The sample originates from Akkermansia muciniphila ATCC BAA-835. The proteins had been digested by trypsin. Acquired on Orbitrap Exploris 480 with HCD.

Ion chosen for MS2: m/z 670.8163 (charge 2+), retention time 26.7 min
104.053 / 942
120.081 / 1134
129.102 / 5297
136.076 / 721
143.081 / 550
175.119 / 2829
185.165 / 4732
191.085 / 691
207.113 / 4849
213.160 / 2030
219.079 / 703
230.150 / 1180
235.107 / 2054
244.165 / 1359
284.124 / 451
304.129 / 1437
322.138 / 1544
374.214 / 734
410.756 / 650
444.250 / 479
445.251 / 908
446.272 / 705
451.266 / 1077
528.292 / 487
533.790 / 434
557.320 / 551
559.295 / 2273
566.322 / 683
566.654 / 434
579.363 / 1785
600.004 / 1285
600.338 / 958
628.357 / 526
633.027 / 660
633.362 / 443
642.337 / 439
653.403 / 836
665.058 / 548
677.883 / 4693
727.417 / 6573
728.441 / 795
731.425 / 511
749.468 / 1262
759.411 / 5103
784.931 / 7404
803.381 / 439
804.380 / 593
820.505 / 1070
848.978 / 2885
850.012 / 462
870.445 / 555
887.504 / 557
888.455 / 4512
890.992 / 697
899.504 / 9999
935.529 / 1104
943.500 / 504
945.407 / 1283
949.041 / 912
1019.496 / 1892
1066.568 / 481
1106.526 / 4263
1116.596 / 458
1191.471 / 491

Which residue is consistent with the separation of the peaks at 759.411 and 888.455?
A gap of 129.044 fits glutamate (E), residue mass 129.043.

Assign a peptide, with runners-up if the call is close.
SFSMESLNAAQR - firm, 99%

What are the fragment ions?
759.411: y7; 207.113: a2; 888.455: y8; 1106.526: y10; 175.119: y1; 559.295: y5; 235.107: b2; 1019.496: y9; 322.138: b3; 304.129: b3-18; 120.081: immonium F; 104.053: immonium M; 445.251: y4; 374.214: y3; 870.445: y8-18

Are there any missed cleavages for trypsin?
No missed sites.

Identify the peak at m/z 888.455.
m/z 888.455, ion y8, the last 8 residues (ESLNAAQR), charge 1+.

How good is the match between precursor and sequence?
m/z (calc) = 670.8168; error = -0.7 ppm.

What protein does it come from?
DNA 3'-5' helicase (Amuc_0971, B2UQR8), residues 4 to 15.